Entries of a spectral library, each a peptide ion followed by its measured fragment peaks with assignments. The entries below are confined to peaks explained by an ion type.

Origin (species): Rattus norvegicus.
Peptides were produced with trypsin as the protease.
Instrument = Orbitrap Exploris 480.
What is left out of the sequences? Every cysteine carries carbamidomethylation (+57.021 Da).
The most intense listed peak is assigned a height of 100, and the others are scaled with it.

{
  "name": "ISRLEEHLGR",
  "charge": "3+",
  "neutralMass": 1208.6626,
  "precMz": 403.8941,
  "msms": [[175.119, 100, "y1"], [1096.587, 97, "y9"], [345.225, 80, "y3"], [482.283, 53, "y4"], [232.141, 53, "y2"], [728.395, 41, "b6"], [837.458, 27, "a7"], [599.352, 25, "b5"], [865.450, 22, "b7"], [700.398, 19, "a6"], [397.891, 14, "prec-H2O 3+"], [173.129, 12, "a2"], [611.325, 12, "y5"], [201.124, 12, "b2"], [853.455, 11, "y7"], [357.225, 10, "b3"]]
}
How sure: 0.99